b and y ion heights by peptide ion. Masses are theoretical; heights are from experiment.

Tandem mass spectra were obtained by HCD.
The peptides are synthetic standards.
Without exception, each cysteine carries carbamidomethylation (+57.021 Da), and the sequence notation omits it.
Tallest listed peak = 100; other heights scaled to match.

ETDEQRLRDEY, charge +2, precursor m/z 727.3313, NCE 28
182.081,8 [y1]
231.098,4 [b2]
346.124,1 [b3]
426.151,1 [y3]
426.222,2 [y6++]
475.167,1 [b4]
490.251,40 [y7++]
514.760,13 [b8++]
554.773,83 [y8++]
572.273,100 [b9++]
582.252,7 [y4]
612.286,8 [y9++]
636.794,50 [b10++]
662.810,43 [y10++]
695.336,11 [y5]
759.327,5 [b6]
872.411,2 [b7]

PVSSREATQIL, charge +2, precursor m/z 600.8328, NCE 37
132.102,21 [y1]
197.128,33 [b2]
245.186,14 [y2]
284.160,6 [b3]
364.190,8 [b7++]
414.714,12 [b8++]
478.743,16 [b9++]
527.294,4 [b5]
535.285,4 [b10++]
656.336,3 [b6]
727.373,11 [b7]
828.421,50 [b8]
830.473,3 [y7]
917.505,5 [y8]
956.480,100 [b9]
1004.537,66 [y9]
1069.564,8 [b10]
1103.605,21 [y10]

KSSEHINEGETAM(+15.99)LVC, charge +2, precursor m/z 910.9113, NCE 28
179.048,32 [y1]
278.117,17 [y2]
391.201,3 [y3]
432.209,2 [b4]
538.236,4 [y4]
556.254,2 [b10++]
569.268,8 [b5]
606.778,9 [b11++]
642.297,34 [b12++]
682.352,16 [b6]
710.321,2 [y6]
715.814,100 [b13++]
772.357,50 [b14++]
796.395,5 [b7]
821.891,28 [b15++]
925.437,8 [b8]
982.459,2 [b9]
1111.501,11 [b10]
1139.471,2 [y10]
1212.549,5 [b11]
1283.586,12 [b12]
1389.614,1 [y12]
1430.622,9 [b13]
1543.706,5 [b14]
1642.774,2 [b15]

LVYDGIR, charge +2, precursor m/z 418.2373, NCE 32
175.119,11 [y1]
213.160,11 [b2]
345.224,55 [y3]
460.251,14 [y4]
623.315,100 [y5]
722.383,18 [y6]

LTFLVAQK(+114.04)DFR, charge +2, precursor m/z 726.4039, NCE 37
175.119,21 [y1]
215.139,13 [b2]
322.187,34 [y2]
362.207,16 [b3]
475.292,5 [b4]
619.338,22 [y9++]
679.352,16 [y4]
807.411,23 [y5]
878.448,100 [y6]
977.516,71 [y7]
1090.600,31 [y8]
1237.669,76 [y9]

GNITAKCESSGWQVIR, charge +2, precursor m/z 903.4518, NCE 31
172.072,24 [b2]
175.119,18 [y1]
285.156,20 [b3]
288.203,5 [y2]
386.203,23 [b4]
387.271,5 [y3]
457.241,15 [b5]
515.330,6 [y4]
675.335,20 [y11++]
710.854,16 [y12++]
745.366,7 [b7]
758.431,16 [y6]
761.378,25 [y13++]
817.920,14 [y14++]
845.463,19 [y7]
874.409,6 [b8]
932.495,42 [y8]
1061.537,36 [y9]
1221.568,100 [y10]
1349.663,46 [y11]
1420.700,24 [y12]
1521.748,7 [y13]